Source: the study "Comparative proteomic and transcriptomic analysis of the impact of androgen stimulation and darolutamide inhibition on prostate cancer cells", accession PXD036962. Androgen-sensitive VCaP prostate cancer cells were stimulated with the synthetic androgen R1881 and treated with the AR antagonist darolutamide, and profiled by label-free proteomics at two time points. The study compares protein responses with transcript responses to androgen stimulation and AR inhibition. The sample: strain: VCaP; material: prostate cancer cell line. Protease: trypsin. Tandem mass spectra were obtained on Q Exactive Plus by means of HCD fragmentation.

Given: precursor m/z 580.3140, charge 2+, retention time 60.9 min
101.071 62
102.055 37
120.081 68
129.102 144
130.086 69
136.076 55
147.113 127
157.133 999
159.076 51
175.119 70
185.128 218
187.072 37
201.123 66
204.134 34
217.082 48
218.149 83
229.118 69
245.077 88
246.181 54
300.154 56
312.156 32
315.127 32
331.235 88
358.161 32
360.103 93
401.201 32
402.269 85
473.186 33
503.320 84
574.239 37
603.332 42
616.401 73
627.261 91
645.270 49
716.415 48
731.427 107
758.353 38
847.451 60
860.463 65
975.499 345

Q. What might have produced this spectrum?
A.
1. AIDEDLTALAK - 0.99

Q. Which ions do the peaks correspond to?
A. 147.113: y1; 218.149: y2; 331.235: y3; 402.269: y4; 503.320: y5; 616.401: y6; 731.427: y7; 860.463: y8; 975.499: y9; 185.128: b2; 300.154: b3; 758.353: b7; 129.102: y1-H2O; 130.086: y1-NH3; 201.123: y2-NH3; 157.133: a2; 217.082: DE-CO internal; 229.118: ID internal; 245.077: DE internal; 358.161: IDE internal; 360.103: DED internal; 401.201: DLTA internal; 473.186: IDED internal; 102.055: imm. E
Probably mixed in: DAQMLIEDVK (2+, m/z 581.30): 187.072: b2; 246.181: y2; 315.127: b3; 603.332: y5; 716.415: y6; 847.451: y7